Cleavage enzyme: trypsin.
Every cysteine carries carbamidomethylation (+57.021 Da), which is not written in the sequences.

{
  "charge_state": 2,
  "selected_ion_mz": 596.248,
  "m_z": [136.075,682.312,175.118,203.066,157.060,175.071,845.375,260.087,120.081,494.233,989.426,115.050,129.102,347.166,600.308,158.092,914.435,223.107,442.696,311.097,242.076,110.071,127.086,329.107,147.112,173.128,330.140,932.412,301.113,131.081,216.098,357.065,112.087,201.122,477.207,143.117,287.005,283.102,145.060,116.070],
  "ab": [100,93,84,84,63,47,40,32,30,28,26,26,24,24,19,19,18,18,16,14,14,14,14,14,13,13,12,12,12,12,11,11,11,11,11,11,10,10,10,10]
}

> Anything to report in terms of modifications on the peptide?
Nope.

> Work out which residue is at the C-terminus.
R (arginine).

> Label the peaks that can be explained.
175.118 → y1
347.166 → y3
494.233 → y4
682.312 → y6
845.375 → y7
932.412 → y8
989.426 → y9
203.066 → b2
260.087 → b3
158.092 → y1-NH3
330.140 → y3-NH3
477.207 → y4-NH3
242.076 → b3-H2O
329.107 → b4-H2O
175.071 → a2
145.060 → internal GS
112.087 → imm R-NH3
120.081 → imm F
136.075 → imm Y

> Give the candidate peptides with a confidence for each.
SDGSYSTFGDR
Assignment confidence: 99%
Other contenders: none

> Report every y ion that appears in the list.
y1, y3, y4, y6, y7, y8 and y9.

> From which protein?
Alpha-1-macroglobulin (A1m, Q63041), residues 1035 to 1045 (other genes whose proteins hold it: 1).

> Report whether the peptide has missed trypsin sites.
None present.